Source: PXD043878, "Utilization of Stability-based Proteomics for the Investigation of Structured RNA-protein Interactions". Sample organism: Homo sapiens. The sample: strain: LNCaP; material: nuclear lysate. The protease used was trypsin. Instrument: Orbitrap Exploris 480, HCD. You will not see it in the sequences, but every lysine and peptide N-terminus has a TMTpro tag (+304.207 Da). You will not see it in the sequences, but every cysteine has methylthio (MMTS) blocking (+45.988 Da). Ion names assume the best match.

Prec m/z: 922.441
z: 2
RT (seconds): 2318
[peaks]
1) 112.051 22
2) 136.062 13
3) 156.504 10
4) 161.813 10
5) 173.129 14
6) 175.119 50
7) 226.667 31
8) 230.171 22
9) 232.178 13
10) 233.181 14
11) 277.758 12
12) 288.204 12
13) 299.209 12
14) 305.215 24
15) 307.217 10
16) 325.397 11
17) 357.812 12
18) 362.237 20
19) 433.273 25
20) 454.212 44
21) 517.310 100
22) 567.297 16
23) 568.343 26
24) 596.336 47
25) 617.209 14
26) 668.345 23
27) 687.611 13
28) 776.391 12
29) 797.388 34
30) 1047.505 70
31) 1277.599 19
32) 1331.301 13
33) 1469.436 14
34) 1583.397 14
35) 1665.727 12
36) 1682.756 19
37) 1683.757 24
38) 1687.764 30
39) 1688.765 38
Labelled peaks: 175.119 is y1, 288.204 is y2, 517.310 is y5, 776.391 is y8, 1047.505 is y11, 1277.599 is y13, 454.212 is b1, 567.297 is b2, 668.345 is b3, 797.388 is b4, 305.215 is cleaved tag
Suggested sequence: CLTEPSSGSDAASIR
Estimated confidence: 0.99
Runners-up: -
PTMs: only the fixed ones | Chemical formula: C68[13C]7H127N19[15N]2O28S2 | Calculated monoisotopic mass: 1842.8776 Da | Explained intensity: 44% | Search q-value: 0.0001 | Protein match: Very long-chain specific acyl-CoA dehydrogenase, mitochondrial (ACADVL, P49748) | Location: 215-229 | Organism: Homo sapiens | Precursor neutral mass: 1842.867 Da | Residues whose order the peaks leave open: P5-S7, G8-D10, A11-S13